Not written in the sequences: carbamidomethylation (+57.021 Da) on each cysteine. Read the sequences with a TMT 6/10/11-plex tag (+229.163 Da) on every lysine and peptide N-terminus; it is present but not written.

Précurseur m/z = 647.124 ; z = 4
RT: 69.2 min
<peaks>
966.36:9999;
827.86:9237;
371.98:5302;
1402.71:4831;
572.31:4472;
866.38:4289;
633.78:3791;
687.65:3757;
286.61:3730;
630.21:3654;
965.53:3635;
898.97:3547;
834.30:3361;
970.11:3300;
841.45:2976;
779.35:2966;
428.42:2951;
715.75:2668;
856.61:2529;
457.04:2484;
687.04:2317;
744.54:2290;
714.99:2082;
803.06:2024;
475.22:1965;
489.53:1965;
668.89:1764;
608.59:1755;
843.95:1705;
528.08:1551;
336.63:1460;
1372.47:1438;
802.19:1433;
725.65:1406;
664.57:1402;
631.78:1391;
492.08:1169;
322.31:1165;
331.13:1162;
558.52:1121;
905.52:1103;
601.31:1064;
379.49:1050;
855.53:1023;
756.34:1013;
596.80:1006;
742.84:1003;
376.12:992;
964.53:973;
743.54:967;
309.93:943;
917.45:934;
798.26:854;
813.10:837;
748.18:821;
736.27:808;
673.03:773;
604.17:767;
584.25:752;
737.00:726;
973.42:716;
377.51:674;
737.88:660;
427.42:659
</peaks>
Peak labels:
| m/z | ion |
|---|---|
| 286.61 | y(3)^2 |
| 376.12 | y(1) |
| 475.22 | y(2) |
| 572.31 | y(3) |
| 630.21 | b(11)^2 |
| 664.57 | y(10)^2 |
| 687.65 | y(4) |
| 744.54 | y(11)^2 |
| 802.19 | y(12)^2 |
| 841.45 | b(15)^2 |
| 855.53 | b(7) |
| 866.38 | y(14)^2 |
| 905.52 | y(6) |
| 965.53 | b(9)-18 |
Putative IDs:
  GVTIAALGADCIPIVFADPVK, probability 99%
Modified residues: only the fixed ones
Formula: C113[13C]8H199N25[15N]2O32S
Theoretical neutral mass: 2584.4704 Da
Share of listed intensity explained: 27%
Cleavages seen: 9 of 20
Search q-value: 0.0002
Protein: Purine nucleoside phosphorylase LACC1 (LACC1, Q8IV20)
Observed mass: 2584.467 Da
Order not fixed by the main ion series: G1-L7, G8-A9, I12-V15, F16-A17

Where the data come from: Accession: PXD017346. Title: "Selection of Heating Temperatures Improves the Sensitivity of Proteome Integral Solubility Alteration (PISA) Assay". Sample source (organism): Homo sapiens. Recorded for this sample: material: cell line lysate. Enzyme used for proteolysis: trypsin. Peptides were fragmented with CID and the spectra were recorded on Orbitrap Fusion. Low-resolution MS/MS; allow 0.5 m/z on fragment masses.